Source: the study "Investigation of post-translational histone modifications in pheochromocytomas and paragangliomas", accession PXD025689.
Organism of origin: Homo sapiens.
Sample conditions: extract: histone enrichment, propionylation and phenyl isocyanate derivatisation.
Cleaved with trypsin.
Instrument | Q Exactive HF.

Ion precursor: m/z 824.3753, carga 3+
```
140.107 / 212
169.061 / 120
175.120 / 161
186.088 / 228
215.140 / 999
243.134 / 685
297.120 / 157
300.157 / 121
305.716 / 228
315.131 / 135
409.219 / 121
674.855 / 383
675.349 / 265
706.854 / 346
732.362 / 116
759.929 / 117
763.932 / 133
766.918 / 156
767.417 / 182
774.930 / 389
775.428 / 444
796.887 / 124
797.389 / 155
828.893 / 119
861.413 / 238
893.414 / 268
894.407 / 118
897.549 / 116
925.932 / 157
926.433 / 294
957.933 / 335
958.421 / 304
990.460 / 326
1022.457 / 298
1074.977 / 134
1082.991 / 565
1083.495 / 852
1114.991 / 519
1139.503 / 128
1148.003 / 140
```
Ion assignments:
y1: 175.12
y3: 409.22
y11 2+: 706.85
y13 2+: 828.89
y14 2+: 893.41
y15 2+: 957.93
y16 2+: 1022.46
y18 2+: 1114.99
b2: 243.13
b3: 300.16
y11-CH4SO 2+: 674.86
y13-CH4SO 2+: 796.89
y14-CH4SO 2+: 861.41
y15-CH4SO 2+: 925.93
y16-CH4SO 2+: 990.46
y18-CH4SO 2+: 1082.99
a2: 215.14
int EGQ-H2O: 297.12
int EGQ: 315.13
y13-CH4SO 2+ M+1: 797.39
y15-CH4SO 2+ M+1: 926.43
y18-CH4SO 2+ M+1: 1083.50
Suggested sequence: LEGQEEEEDNRDSSM(+15.99)K(+56.03)LSFR, 0.35